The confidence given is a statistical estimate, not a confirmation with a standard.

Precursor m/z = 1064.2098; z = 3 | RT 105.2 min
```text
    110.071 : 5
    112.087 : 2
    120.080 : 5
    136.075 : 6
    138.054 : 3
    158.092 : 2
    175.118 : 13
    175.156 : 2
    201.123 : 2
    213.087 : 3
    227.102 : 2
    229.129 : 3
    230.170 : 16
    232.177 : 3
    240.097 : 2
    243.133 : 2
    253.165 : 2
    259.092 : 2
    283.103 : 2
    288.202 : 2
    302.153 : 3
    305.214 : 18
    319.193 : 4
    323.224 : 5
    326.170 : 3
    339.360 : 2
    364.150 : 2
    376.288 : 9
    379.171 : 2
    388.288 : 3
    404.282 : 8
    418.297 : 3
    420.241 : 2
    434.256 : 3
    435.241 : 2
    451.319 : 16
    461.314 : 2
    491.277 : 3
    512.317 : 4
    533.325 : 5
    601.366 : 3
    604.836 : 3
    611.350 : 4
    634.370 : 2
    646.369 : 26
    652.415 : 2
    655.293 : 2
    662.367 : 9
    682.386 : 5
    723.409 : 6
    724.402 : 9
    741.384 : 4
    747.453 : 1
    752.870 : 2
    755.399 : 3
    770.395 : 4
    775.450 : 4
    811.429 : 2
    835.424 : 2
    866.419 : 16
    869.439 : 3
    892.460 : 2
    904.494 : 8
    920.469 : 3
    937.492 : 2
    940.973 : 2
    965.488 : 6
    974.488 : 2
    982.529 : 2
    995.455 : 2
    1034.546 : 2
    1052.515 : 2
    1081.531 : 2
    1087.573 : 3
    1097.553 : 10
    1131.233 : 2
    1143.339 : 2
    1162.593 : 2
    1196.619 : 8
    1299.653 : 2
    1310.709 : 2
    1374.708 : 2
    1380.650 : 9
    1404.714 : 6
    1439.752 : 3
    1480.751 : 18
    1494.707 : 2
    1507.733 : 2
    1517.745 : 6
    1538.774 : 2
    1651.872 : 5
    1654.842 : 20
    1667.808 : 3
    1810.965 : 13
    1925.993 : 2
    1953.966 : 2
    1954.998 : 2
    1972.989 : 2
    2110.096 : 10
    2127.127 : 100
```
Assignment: [+304.2071]-VEELEMTEDIRLEPDLYEAC[+57.0215]K[+304.2071] (99%)
Formula: C126[13C]14H226N28[15N]4O47S2
Theoretical neutral mass: 3189.6071 Da
Precursor mass error: +0.2 ppm
Matched intensity: 25%
Protein: Golgi apparatus protein 1 (Glg1, Q61543)
Residues whose order the peaks leave open: M6-E8, I10-E13, P14-D15
Interpreted peaks: {"tag ion": 305.214, "y1": 451.319, "y12": 1810.965, "b3": 662.367, "a1": 376.288, "b9": 1380.650, "b1": 404.282, "b5": 904.494, "imm Y": 136.075, "y3": 682.386, "b2": 533.325, "internal IRLE": 512.317, "y2": 611.350, "b4": 775.450, "y6": 1087.573, "internal PDL": 326.170, "y8": 1299.653, "a3": 634.370, "y13": 1925.993, "y4": 811.429, "y5": 974.488, "b15²⁺": 1052.515, "imm R-NH3": 112.087, "internal YEA": 364.150, "a4": 747.453}

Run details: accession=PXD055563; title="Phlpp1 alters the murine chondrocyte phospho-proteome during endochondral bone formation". Species of origin: Mus musculus. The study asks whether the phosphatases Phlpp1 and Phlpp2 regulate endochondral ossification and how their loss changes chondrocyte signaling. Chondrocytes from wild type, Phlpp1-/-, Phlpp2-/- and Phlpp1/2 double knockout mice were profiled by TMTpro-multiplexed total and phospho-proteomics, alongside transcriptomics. Experimental condition: material: chondrocytes; extract: total protein (unenriched); fraction: 02. The sample was digested using trypsin. Instrument for these spectra: Orbitrap Fusion Lumos.